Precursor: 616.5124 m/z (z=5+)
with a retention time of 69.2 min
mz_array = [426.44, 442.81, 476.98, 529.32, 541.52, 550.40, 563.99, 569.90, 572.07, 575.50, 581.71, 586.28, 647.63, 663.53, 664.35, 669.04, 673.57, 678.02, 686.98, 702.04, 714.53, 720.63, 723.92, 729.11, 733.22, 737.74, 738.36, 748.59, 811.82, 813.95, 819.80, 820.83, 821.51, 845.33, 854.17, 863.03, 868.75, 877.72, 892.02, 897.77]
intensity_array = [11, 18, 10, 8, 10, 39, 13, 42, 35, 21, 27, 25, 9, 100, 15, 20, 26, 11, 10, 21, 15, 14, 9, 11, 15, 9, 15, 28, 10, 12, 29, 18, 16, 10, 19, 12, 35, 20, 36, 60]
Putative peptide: MGSISFDFRTTEPNGLILFTHGKPQER
Conf.: almost certain
PTMs: none | Chemical formula: C137H212N38O41S | Mass error: -4.4 ppm | Intensity explained: 48% | Bond coverage: 10 of 26 | Residues the ladder does not order: M1-I4, S5-D7, F8-T10, T11-E12, P13-N14, G15-L16, F19-T20, G22-K23, P24-R27
Interpreted peaks: 426.44 y7^2, 529.32 y4, 550.40 y9^2, 569.90 y15^3, 572.07 b10^2, 663.53 y11^2, 686.98 b12^2, 714.53 y6, 738.36 b7, 748.59 y13^2, 854.17 y15^2, 868.75 y22^3 or b16-H2O^2, 897.77 y23^3

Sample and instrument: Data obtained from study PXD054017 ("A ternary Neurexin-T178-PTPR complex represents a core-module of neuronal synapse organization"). Organisms in this study: Mus musculus and Rattus norvegicus. The sample: material: brain membrane fraction; treatment: affinity purification with anti-NRX3; method: Orbitrap Elite, CID top10. Enzyme: trypsin. The spectra were recorded with CID fragmentation. Fragment m/z values are accurate only to about 0.5.